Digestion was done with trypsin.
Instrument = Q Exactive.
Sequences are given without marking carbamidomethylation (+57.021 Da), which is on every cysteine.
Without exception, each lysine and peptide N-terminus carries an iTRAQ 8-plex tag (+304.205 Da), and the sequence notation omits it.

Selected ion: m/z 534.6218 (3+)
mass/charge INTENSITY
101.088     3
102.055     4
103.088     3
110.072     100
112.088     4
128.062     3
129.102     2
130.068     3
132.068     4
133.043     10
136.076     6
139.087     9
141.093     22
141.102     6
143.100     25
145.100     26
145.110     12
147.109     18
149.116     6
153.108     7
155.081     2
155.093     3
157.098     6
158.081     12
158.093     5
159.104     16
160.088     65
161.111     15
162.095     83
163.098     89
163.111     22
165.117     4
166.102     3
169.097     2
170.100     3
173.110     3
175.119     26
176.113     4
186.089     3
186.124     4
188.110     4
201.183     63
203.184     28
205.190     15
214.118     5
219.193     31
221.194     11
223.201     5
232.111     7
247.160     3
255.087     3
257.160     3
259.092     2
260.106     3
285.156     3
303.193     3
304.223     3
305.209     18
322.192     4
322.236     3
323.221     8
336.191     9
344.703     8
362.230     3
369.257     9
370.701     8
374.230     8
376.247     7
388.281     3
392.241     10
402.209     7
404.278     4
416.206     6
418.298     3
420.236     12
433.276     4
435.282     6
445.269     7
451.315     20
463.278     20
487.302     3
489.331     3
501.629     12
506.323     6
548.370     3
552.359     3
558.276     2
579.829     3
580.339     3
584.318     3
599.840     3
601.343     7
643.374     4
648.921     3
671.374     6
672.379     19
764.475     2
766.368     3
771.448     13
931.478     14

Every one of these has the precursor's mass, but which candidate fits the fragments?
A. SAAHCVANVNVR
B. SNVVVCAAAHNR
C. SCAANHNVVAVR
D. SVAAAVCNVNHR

A
Matched b and y fragment ions: 12 for A, 2 for B, 2 for C and 2 for D.

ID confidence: 0.99
Matched peaks:
110.072 → imm(H)
112.088 → imm(R-17)
133.043 → imm(C(cam))
158.093 → y1-17
175.119 → y1
257.160 → y2-17
285.156 → VAN internal
336.191 → b4^2
392.241 → b1
416.206 → b5^2
435.282 → a2
445.269 → b2-18
463.278 → b2
487.302 → y4
506.323 → a3
558.276 → b8^2
584.318 → y5-17
601.343 → y5
671.374 → b4
672.379 → y6
771.448 → y7
931.478 → y8